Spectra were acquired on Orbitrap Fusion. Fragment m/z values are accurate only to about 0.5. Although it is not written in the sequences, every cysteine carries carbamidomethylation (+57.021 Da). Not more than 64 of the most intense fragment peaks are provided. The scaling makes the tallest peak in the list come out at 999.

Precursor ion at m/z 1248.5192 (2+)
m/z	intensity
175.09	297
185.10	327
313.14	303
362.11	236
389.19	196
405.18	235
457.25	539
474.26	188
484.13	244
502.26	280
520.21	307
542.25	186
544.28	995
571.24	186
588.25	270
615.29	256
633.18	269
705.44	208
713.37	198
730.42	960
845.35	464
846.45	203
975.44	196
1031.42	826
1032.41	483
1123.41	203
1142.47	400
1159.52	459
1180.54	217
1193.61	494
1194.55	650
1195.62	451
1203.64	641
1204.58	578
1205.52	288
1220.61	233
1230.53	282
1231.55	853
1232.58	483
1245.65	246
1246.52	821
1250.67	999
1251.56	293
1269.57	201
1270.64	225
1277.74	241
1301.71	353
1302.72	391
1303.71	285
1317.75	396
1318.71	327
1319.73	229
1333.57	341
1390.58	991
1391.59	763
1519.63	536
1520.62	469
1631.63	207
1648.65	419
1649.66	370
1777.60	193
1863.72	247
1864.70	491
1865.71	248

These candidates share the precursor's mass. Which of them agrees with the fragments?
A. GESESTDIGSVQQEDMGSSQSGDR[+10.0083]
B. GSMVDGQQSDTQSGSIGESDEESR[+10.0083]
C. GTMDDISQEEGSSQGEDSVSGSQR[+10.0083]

C (GTMDDISQEEGSSQGEDSVSGSQR[+10.0083]). The b and y ion matches total 2 for A, 4 for B and 18 for C.

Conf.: confident
Matched peaks: y1 at 185.10 | y2 at 313.14 | b4 at 405.18 | y4 at 457.25 | b5-H2O at 502.26 | b5 at 520.21 | y5 at 544.28 | b6-H2O at 615.29 | b6 at 633.18 | y7-NH3 at 713.37 | y7 at 730.42 | y8 at 845.35 | y8 13C at 846.45 | y10 at 1031.42 | y10 13C at 1032.41 | y11-NH3 at 1142.47 | y11 at 1159.52 | y12 at 1246.52 | y13 at 1333.57 | y14 at 1390.58 | y14 13C at 1391.59 | y15 at 1519.63 | y15 13C at 1520.62 | y16-NH3 at 1631.63 | y16 at 1648.65 | y16 13C at 1649.66 | y18 at 1863.72